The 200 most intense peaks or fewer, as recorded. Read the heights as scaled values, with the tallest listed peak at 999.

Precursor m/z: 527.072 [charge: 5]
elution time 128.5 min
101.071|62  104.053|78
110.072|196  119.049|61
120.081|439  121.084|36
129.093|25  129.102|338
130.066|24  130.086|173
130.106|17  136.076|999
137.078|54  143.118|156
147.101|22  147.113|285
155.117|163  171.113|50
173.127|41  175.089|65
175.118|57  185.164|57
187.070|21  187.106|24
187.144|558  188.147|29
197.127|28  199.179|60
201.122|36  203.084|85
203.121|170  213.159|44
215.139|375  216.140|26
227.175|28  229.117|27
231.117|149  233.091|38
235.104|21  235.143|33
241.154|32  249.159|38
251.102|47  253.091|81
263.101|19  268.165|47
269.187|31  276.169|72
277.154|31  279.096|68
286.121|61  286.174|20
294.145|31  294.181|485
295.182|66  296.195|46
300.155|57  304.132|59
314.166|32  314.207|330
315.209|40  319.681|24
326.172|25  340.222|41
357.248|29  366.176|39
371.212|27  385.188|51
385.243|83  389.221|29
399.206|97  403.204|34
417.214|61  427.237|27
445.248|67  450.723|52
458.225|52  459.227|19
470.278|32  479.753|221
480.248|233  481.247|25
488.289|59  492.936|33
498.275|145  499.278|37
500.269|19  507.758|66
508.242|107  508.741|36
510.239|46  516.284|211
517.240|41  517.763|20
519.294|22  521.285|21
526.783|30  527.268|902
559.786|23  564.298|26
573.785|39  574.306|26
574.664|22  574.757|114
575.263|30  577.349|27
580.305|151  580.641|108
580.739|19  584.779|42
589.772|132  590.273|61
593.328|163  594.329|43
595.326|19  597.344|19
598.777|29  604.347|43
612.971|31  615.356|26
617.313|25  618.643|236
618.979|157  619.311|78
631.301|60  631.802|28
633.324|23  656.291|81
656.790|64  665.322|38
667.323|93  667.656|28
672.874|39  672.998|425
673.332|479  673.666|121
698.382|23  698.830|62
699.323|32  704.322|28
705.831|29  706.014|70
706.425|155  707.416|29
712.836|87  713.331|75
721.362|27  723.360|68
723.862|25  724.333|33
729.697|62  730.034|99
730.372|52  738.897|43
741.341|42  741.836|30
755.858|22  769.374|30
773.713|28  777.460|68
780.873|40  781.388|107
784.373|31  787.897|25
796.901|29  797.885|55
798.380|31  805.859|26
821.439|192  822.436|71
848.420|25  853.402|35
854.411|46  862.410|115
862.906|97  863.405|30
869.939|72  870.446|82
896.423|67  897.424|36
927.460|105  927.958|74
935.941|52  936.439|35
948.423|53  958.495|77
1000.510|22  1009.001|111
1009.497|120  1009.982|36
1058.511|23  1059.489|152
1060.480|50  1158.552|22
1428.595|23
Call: TLVMAVYDFDRFSKHDIIGEFK
Estimated confidence: confident
Bond coverage: 14 of 21
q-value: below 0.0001
From protein: Synaptotagmin-1 (Syt1, P46096)
Residues: 223-244
Species: Mus musculus
Order not fixed by the main ion series: T1-L2, F9-D10, R11-K14, D16-I17, G19-E20
Annotation: 136.076 is immonium Y | 187.144 is a_2 | 294.181 is y_2 | 673.332 is y_16(3+) 13C | 120.081 is immonium F | 672.998 is y_16(3+) | 215.139 is b_2 | 129.102 is y_1-H2O | 314.207 is b_3 | 147.113 is y_1 | 618.643 is y_15(3+) | 480.248 is y_4 | 479.753 is y_8(2+) | 516.284 is b_5 | 110.072 is immonium H | 821.439 is y_7 | 130.086 is y_1-NH3 | 203.121 is int. VM-CO | 593.328 is y_5 | 618.979 is y_15(3+) 13C | 143.118 is int. AV-CO | 580.305 is y_14(3+) | 231.117 is int. VM | 498.275 is b_5-H2O | 673.666 is y_16(3+) 13C2 | 1009.497 is y_16(2+) 13C | 1009.001 is y_16(2+) | 580.641 is y_14(3+) 13C | 927.460 is y_15(2+) | 730.034 is y_18(3+) 13C | 203.084 is int. MA | 253.091 is int. HD | 619.311 is y_15(3+) 13C2 | 104.053 is immonium M | 958.495 is y_8 | 927.958 is y_15(2+) 13C | 276.169 is y_2-H2O | 822.436 is y_7 13C | 706.014 is y_17(3+) | 279.096 is int. YD | 445.248 is b_4 | 295.182 is y_2 13C | 175.089 is int. MA-CO | 729.697 is y_18(3+) | 199.179 is int. II-CO | 488.289 is a_5 | 300.155 is int. IGE | 185.164 is int. LV-CO | 137.078 is immonium Y 13C | 730.372 is y_18(3+) 13C2 | 171.113 is int. AV | 251.102 is int. YD-CO | 296.195 is b_3-H2O | 213.159 is int. LV | 738.897 is y_12(2+) | 594.329 is y_5 13C | 315.209 is b_3 13C | 366.176 is int. HDI | 499.278 is b_5-H2O 13C | 121.084 is immonium F 13C | 201.122 is int. DI-CO | 492.936 is y_12(3+) | 277.154 is y_2-NH3 | 188.147 is a_2 13C | 227.175 is int. II | 197.127 is b_2-H2O | 229.117 is int. DI | 427.237 is b_4-H2O | 216.140 is b_2 13C | 615.356 is b_6 | 481.247 is y_4 13C | 787.897 is y_13-NH3(2+) | 187.070 is int. GE | 597.344 is b_6-H2O | 263.101 is int. DF | 130.106 is y_1-H2O 13C

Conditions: Origin (species): Mus musculus. Digestion protease: trypsin.